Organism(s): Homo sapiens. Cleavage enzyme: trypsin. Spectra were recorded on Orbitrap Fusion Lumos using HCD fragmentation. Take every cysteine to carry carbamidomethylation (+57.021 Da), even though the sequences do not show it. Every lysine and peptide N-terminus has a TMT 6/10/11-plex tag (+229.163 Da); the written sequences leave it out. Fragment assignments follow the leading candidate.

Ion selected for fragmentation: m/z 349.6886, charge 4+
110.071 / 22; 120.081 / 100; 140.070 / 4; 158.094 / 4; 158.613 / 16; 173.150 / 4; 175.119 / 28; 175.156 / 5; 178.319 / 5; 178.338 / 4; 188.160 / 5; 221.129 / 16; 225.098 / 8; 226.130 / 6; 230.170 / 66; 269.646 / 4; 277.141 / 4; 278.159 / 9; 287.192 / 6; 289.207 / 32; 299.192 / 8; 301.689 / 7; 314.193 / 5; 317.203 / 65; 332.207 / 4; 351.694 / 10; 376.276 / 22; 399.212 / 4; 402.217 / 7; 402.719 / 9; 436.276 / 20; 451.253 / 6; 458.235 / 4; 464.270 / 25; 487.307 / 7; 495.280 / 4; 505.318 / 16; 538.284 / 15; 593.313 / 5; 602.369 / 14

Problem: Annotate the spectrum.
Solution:
175.119	y1
278.159	y4^2
351.694	y5^2
402.217	y6^2
317.203	b1
464.270	b2
593.313	b3
158.094	y1-17
314.193	y2-17
451.253	y3-17
226.130	y3-17^2
538.284	y4-17
269.646	y4-17^2
289.207	a1
436.276	a2
225.098	int(SH)
110.071	immonium H
120.081	immonium F
230.170	intact tag

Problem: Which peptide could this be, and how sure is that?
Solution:
1) SFETFSHRR - 0.99

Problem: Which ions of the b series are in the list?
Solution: b1, b2 and b3.

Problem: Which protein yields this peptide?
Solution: Aldehyde dehydrogenase, dimeric NADP-preferring (ALDH3A1, P30838), residues 418 to 426.